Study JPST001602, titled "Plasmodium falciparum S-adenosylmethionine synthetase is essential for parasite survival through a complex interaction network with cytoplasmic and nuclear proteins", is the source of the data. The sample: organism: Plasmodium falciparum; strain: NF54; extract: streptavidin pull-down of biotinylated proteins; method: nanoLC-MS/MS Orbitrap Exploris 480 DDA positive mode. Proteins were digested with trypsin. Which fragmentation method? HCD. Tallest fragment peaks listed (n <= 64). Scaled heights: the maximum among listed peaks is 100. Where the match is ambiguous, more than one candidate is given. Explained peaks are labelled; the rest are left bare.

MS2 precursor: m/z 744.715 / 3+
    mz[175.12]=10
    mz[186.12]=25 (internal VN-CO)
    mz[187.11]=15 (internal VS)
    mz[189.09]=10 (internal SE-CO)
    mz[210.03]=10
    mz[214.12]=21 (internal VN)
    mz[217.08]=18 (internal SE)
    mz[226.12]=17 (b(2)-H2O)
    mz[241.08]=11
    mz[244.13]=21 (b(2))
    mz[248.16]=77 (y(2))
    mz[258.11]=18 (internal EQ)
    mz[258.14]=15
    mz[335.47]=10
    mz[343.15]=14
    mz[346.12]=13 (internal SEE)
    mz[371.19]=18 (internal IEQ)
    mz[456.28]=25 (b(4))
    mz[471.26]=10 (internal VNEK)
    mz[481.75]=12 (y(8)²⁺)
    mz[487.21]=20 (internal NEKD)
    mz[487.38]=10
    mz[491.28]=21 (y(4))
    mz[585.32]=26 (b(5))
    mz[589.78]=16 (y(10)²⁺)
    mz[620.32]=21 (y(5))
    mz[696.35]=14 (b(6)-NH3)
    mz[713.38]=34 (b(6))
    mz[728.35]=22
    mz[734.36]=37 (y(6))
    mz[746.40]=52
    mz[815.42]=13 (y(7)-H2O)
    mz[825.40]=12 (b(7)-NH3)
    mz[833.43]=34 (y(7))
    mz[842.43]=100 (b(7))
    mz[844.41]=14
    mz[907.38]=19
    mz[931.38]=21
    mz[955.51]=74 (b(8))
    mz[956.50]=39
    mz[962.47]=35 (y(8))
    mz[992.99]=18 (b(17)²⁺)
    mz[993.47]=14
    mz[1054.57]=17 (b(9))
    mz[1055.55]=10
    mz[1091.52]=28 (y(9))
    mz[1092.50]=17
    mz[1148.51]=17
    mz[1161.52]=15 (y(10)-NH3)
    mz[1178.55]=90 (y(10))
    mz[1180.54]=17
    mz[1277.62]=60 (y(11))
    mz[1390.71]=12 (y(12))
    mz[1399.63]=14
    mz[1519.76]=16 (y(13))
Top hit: KDVIEQEIVSEEVNEKDTK
Match confidence: 0.99
Close rivals: none close
Molecular formula: C94H158N24O38 | Calculated monoisotopic mass: 2231.1169 Da